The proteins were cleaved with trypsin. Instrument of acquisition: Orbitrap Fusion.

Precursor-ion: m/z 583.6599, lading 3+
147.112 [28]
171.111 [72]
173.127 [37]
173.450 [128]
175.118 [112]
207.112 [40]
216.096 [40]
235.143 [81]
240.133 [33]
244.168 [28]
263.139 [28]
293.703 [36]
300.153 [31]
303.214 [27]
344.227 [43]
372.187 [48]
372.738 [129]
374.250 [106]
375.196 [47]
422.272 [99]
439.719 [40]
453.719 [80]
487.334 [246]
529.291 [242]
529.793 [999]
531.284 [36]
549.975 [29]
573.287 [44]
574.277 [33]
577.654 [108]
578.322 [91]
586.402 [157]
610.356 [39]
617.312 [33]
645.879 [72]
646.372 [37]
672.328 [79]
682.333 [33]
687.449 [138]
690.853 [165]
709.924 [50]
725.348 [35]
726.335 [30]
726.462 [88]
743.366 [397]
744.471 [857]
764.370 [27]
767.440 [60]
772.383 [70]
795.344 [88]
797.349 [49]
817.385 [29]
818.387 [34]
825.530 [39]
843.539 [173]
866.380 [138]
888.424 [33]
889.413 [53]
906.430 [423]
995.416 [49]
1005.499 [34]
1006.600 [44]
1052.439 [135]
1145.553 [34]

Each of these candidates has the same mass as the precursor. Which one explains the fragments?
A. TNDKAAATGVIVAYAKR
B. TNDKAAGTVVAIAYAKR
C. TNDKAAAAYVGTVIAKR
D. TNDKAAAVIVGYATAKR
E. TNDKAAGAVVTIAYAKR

Option C: TNDKAAAAYVGTVIAKR. Matched b and y ions stand at 9 for A, 8 for B, 25 for C, 9 for D and 8 for E.

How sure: almost certain
Peaks accounted for: y1 = 175.118, y2 = 303.214, y3 = 374.250, y4 = 487.334, y4++ = 244.168, y5 = 586.402, y5++ = 293.703, y6 = 687.449, y6++ = 344.227, y7 = 744.471, y7++ = 372.738, y8 = 843.539, y8++ = 422.272, y9 = 1006.600, y12++ = 610.356, y13++ = 645.879, y14++ = 709.924, y15++ = 767.440, y16+++ = 549.975, b2 = 216.096, b7 = 672.328, b8 = 743.366, b8++ = 372.187, b9 = 906.430, b9++ = 453.719, b10 = 1005.499, y7-H2O = 726.462, y8-H2O = 825.530, b8-H2O = 725.348, b8-NH3 = 726.335, b9-H2O = 888.424, b12-H2O = 1145.553, b12-H2O++ = 573.287, parent-H2O+++ = 577.654, YV-CO internal = 235.143, YV internal = 263.139